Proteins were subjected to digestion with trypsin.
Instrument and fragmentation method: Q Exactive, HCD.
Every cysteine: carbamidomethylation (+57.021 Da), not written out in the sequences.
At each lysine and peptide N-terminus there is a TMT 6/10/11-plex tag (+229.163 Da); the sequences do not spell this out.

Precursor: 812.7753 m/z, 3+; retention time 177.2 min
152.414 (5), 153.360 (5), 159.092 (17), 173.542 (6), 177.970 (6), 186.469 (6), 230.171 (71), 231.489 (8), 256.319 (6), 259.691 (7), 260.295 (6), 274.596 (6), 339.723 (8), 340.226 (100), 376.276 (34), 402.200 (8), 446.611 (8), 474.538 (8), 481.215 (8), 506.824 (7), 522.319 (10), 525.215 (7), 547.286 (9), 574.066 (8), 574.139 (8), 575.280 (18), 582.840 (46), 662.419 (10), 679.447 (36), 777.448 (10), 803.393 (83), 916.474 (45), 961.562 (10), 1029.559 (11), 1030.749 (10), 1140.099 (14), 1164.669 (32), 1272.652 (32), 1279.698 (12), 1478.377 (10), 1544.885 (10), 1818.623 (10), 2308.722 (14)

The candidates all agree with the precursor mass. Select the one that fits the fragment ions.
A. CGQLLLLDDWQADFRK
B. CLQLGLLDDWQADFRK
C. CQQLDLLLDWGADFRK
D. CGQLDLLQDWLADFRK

Result: D, CGQLDLLQDWLADFRK.

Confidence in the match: firm
Peaks accounted for:
imm. W: 159.092
cleaved tag: 230.171
y_3++: 340.226
y_1: 376.276
a_3: 547.286
b_3: 575.280
y_7++: 582.840
y_3-NH3: 662.419
y_3: 679.447
y_4-NH3: 777.448
b_5: 803.393
b_6: 916.474
y_6-NH3: 961.562
b_7: 1029.559
y_7: 1164.669
b_9: 1272.652
y_8: 1279.698